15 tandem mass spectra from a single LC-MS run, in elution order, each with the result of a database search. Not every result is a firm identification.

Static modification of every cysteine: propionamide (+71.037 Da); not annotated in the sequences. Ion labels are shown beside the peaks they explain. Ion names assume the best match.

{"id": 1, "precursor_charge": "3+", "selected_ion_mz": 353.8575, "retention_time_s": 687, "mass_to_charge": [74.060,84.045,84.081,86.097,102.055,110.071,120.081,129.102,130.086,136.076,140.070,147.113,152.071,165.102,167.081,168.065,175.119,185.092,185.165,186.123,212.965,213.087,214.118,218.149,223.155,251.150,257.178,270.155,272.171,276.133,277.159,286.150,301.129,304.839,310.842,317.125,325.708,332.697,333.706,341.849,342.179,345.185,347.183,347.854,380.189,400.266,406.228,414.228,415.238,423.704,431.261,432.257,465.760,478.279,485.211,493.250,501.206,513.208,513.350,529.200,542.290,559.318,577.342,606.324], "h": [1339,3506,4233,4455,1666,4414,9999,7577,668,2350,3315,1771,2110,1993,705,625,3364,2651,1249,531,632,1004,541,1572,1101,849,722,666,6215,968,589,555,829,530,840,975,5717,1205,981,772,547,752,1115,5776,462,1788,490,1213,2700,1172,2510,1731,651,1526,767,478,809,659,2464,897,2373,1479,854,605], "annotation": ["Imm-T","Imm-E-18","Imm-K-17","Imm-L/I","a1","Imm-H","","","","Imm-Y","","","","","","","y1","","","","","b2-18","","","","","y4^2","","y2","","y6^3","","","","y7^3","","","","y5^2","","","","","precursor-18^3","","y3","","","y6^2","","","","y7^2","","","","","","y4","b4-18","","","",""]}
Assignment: ETYH[Oxidation]IKPR
Estimated confidence: 0.70

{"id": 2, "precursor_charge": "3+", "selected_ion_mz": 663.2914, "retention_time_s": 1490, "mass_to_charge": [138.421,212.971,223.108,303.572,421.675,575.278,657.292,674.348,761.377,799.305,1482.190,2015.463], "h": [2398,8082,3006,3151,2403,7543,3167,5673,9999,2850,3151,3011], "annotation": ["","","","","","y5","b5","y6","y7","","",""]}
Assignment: EDKHFGCSSYSVANNEK isolated at M+2
Estimated confidence: 0.90
Mods: only the fixed ones | Elemental formula: C83H124N24O31S

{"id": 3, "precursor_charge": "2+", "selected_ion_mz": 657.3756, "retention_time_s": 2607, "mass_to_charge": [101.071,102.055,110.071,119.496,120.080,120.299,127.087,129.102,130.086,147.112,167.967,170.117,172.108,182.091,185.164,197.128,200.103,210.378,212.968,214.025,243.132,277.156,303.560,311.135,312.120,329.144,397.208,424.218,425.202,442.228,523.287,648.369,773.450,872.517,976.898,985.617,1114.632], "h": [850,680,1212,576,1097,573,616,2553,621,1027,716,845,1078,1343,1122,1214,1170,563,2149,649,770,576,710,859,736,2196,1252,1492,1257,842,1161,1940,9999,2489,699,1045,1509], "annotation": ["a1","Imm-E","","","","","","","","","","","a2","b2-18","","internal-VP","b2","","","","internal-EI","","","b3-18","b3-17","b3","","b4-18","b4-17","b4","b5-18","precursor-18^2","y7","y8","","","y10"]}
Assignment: QAEIVPVTTTVR
Estimated confidence: 0.90
Mods: none | Elemental formula: C57H100N16O19 | Precursor mass error: +1.2 ppm

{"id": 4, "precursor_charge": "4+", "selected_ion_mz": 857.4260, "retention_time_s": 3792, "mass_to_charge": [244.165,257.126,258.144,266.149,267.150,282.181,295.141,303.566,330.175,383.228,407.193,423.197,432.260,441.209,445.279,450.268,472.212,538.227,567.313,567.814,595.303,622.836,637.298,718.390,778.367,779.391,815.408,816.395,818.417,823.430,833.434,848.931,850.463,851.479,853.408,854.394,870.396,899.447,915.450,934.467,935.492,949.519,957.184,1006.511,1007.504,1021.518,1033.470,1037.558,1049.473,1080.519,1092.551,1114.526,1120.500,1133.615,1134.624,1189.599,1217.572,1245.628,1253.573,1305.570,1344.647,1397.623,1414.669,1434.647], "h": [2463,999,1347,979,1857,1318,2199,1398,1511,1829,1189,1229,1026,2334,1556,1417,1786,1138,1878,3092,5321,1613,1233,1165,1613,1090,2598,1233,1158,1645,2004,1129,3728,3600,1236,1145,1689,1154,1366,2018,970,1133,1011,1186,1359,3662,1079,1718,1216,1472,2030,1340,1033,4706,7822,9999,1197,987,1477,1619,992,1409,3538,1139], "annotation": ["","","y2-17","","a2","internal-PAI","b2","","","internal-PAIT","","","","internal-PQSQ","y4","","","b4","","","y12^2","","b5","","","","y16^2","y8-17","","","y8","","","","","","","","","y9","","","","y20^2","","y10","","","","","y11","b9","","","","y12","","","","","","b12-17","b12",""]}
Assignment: FFNEVFKDSTQAPAITPQSQPASTDSSVAVQK isolated at M+1
Estimated confidence: 0.90
Mods: none | Elemental formula: C151H233N39O52

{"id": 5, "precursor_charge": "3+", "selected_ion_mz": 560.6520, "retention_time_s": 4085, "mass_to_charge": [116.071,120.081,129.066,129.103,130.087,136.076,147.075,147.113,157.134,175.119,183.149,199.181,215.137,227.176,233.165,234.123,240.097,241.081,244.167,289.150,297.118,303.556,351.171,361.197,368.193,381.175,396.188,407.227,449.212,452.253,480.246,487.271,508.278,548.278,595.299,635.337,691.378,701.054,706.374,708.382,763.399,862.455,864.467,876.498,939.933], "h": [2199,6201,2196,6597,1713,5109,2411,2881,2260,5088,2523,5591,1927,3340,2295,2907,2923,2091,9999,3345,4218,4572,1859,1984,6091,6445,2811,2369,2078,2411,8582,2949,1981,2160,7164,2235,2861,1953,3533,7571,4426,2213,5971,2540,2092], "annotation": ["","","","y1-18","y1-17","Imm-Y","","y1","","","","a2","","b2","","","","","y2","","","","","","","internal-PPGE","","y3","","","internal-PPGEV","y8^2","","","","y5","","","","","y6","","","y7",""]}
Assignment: ILPPGEVPLQDIYPK isolated at M+1
Estimated confidence: 0.99
Mods: none | Elemental formula: C80H127N17O22

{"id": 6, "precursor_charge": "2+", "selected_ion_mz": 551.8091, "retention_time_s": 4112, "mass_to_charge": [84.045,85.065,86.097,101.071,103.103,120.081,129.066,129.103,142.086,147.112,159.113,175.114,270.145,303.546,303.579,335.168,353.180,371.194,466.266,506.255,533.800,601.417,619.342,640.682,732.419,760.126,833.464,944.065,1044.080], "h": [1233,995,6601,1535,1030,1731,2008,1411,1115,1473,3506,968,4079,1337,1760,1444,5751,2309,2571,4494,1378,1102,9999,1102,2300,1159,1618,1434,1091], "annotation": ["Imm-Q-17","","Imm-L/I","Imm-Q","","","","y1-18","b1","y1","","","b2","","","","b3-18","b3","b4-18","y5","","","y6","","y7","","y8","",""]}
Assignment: [Formyl]-LQTILSNSAK
Estimated confidence: 0.90
Mods: formylation on the N-terminus | Elemental formula: C47H83N13O17 | Precursor mass error: +0.6 ppm

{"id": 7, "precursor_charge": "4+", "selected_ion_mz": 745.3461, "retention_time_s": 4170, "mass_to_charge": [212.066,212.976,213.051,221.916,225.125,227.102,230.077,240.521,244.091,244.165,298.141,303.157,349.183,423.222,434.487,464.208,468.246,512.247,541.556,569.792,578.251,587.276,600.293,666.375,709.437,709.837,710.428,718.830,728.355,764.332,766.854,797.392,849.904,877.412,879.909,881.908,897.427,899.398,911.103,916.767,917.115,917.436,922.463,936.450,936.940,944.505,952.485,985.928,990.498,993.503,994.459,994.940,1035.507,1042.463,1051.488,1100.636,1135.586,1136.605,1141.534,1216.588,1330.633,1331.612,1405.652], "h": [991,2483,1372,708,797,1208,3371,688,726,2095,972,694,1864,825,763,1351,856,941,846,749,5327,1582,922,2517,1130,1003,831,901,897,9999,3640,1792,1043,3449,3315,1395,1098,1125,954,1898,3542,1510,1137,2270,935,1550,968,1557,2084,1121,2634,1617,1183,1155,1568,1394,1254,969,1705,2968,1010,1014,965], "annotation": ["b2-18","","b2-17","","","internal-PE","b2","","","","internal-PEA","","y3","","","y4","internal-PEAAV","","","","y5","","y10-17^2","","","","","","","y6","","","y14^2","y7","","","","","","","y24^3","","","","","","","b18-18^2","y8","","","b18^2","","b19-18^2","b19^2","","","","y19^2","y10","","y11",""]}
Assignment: DNPEAAVHIFEGTHEN[Deamidated]PELIWNDSSR
Estimated confidence: 0.65
Alternative assignments: DNPEAAVHIFEGTHENPELIWNDSSR isolated at M+1 [0.10]
The 1 Da shift has two readings: isotope or deamidation.

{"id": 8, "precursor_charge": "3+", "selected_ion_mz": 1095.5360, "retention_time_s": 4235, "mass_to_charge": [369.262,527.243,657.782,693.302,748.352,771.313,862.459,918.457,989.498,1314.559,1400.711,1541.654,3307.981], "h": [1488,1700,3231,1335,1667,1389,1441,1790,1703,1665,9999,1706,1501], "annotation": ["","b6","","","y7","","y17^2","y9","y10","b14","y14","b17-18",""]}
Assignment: SPGSPTPSMSADQAASSPLLPLNSAGLSQGDVSR isolated at M+2
Estimated confidence: 0.60

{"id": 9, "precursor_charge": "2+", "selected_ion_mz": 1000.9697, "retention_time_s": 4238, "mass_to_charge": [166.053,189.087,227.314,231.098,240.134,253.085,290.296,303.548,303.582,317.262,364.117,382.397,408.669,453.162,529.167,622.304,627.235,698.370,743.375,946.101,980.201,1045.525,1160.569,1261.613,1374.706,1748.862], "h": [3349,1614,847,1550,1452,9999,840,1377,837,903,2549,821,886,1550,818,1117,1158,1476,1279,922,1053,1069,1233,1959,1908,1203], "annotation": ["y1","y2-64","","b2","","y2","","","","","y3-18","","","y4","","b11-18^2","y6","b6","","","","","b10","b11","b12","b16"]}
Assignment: TEEKPIFSLDTISSAESM[Oxidation]
Estimated confidence: 0.90
Mods: oxidation on M18 | Elemental formula: C85H137N19O34S | Precursor mass error: -2.4 ppm

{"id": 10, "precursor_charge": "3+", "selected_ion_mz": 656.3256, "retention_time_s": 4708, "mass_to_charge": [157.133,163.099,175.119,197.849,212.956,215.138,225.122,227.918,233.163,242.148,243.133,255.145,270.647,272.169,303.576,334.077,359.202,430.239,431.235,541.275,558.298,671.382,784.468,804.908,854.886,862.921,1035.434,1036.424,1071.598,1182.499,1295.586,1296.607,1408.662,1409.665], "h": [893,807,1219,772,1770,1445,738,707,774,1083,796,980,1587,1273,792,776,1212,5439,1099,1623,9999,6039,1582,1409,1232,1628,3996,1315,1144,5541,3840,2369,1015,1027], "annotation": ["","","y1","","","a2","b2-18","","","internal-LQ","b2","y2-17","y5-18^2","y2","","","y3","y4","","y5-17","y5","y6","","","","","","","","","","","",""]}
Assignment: LQ[Deamidated]LDGGLTM[Oxidation]SSSSLQASPR isolated at M+2
Estimated confidence: 0.70
Alternative assignments: LQLDGGLTM[Oxidation]SSSSLQASPR isolated at M+3 [0.20]
The 1 Da shift has two readings: isotope or deamidation.

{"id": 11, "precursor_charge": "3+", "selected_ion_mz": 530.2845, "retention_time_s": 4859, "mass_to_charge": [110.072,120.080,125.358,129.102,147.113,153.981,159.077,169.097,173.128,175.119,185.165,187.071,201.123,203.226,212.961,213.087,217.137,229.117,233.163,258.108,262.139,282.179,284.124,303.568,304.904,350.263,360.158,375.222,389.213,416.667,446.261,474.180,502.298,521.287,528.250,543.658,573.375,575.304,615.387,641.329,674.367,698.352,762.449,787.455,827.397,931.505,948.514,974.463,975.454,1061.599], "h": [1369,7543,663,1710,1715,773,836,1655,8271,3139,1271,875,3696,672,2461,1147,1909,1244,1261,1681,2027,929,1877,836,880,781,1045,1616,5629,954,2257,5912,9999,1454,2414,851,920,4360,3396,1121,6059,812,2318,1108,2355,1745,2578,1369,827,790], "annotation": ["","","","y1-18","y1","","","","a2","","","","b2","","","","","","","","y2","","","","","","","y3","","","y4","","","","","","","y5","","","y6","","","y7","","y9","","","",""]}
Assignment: SIQESIGSIVEALN[Deamidated]K
Estimated confidence: 0.99
Mods: deamidation on N14 | Elemental formula: C68H117N17O26 | Precursor mass error: -2.4 ppm

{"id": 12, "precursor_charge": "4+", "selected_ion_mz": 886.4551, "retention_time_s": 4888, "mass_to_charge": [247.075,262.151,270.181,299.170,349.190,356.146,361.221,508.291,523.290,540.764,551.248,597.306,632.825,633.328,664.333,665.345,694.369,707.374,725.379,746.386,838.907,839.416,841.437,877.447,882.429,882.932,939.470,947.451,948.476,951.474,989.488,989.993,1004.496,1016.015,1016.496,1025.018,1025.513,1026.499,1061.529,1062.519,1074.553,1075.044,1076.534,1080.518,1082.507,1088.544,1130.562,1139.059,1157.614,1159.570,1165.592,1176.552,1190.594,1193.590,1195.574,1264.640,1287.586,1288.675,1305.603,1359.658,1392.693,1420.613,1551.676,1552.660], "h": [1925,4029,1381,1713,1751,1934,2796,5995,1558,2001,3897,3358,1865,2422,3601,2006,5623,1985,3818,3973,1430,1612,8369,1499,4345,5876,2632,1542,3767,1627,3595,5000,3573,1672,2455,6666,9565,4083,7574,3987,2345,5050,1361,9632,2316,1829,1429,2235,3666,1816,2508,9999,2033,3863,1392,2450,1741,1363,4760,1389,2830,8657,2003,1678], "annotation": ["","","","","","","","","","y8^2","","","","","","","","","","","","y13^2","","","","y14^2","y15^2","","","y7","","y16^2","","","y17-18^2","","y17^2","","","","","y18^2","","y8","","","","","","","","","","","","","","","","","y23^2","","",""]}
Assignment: VEQGGERWSKPHVATLSLHSLFELRTCMEK isolated at M+3
Estimated confidence: 0.90
Mods: only the fixed ones | Elemental formula: C155H247N45O46S2

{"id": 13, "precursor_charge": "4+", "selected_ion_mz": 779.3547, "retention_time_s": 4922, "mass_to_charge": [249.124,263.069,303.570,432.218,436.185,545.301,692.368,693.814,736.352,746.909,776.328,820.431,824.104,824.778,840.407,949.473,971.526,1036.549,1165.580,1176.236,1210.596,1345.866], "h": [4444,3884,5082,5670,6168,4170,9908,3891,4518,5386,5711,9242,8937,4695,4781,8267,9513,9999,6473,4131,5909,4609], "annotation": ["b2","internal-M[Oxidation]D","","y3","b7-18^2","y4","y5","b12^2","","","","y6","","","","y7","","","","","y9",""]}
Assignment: FTLDCTHPVEDGIM[Oxidation]DAANFEQFLQER isolated at M+1
Estimated confidence: 0.85
Mods: oxidation on M14 | Elemental formula: C135H201N35O46S2

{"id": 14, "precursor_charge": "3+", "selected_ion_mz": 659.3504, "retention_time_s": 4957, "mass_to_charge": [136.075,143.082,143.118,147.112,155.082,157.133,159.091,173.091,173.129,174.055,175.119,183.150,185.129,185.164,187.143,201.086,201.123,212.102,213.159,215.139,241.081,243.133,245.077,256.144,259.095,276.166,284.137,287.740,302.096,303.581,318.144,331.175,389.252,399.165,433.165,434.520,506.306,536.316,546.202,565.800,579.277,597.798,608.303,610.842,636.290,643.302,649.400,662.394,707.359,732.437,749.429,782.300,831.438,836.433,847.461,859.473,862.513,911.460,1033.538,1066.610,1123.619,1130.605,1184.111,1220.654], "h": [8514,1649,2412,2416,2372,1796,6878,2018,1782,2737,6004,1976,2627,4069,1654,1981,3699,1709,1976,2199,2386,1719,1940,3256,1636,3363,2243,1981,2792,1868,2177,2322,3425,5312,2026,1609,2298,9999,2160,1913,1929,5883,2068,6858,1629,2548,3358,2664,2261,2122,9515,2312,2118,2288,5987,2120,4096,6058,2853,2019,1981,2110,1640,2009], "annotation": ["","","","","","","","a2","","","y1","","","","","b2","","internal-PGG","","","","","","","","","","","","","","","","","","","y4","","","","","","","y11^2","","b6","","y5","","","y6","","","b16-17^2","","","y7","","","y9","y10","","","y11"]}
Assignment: AEEELALPGGFLSK[Formyl]AFLR
Estimated confidence: 0.85
Mods: formylation on K14 | Elemental formula: C91H142N22O27 | Precursor mass error: -6.1 ppm

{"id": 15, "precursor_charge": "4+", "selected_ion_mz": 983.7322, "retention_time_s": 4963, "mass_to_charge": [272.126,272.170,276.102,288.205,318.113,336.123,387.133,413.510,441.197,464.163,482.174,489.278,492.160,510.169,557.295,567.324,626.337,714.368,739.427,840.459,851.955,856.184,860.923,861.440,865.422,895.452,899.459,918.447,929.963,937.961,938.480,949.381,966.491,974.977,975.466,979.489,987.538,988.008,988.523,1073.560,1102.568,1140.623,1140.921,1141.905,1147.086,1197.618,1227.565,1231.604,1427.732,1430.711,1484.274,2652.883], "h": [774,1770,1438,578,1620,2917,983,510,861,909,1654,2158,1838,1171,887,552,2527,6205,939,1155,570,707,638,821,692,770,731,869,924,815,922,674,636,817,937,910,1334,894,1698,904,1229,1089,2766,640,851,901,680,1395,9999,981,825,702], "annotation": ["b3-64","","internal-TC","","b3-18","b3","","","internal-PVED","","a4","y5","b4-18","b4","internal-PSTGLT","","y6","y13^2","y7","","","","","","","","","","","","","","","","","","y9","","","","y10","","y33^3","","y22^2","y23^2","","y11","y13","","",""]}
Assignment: SM[Oxidation]TCPSTGLTEDILTHIGN[Deamidated]VASSVPVEDFTIHGGLSR isolated at M+2
Estimated confidence: 0.70
Alternative assignments: SM[Oxidation]TCPSTGLTEDILTHIGNVASSVPVEDFTIHGGLSR isolated at M+3 [0.15]
The 1 Da shift has two readings: isotope or deamidation.

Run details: The sample is from Bos taurus. Conditions of this sample: strain: German Holstein; material: kidney cortex and medulla; medium: total mixed ration, 15% crude protein. Protease used: trypsin. Data acquired on Q Exactive HF.